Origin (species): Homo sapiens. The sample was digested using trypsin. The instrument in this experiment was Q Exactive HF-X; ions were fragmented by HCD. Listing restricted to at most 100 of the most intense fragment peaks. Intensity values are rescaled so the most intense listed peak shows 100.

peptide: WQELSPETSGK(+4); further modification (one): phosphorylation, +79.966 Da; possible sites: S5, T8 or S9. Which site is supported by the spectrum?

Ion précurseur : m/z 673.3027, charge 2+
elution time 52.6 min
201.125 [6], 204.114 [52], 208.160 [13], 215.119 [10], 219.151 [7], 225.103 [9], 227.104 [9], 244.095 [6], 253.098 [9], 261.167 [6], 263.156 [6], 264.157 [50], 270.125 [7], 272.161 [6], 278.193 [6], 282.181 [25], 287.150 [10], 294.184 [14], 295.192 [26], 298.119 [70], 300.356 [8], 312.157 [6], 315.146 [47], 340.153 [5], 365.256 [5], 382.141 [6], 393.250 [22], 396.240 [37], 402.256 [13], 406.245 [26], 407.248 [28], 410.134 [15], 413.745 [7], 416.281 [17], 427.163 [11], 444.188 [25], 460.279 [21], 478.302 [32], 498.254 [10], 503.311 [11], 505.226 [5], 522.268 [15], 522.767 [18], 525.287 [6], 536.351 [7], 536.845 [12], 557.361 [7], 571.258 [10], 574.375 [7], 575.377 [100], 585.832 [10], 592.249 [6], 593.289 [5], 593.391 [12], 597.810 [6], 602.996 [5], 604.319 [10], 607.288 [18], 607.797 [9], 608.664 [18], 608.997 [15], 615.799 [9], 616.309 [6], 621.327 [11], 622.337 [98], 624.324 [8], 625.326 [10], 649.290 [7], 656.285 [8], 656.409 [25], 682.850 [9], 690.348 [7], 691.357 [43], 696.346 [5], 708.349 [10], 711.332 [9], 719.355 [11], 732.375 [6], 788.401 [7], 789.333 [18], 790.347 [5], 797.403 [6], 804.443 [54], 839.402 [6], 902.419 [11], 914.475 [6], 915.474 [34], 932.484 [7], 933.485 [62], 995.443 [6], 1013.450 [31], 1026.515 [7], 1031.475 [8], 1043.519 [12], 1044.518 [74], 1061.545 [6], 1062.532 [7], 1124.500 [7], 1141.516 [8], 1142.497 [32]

The modification sits at S5, so the peptide is WQELS(ph)PETSGK(+4). With the modification on S5 there is a fit to y4 at 396.240, y5 at 525.287 and y6 at 622.337; with it on T8 there is not. Checked against y3 at 295.192, y4 at 396.240 and y6 at 622.337: S5 fits, no fit for S9.

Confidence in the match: very high, 99%
Peak identities:
y2	208.160
a2	287.150
y3	295.192
b2-NH3	298.119
b2	315.146
y4	396.240
internal-ELS(ph)	410.134
b3-NH3	427.163
b3	444.188
y5	525.287
y10-H2O++	571.258
y6-H2O	604.319
y6	622.337
y7-H3PO4	691.357
y7	789.333
y8-H3PO4	804.443
y8	902.419
y9-H3PO4	933.485
y9-H2O	1013.450
y10-H3PO4	1061.545
y10-H2O	1141.516
y10-NH3	1142.497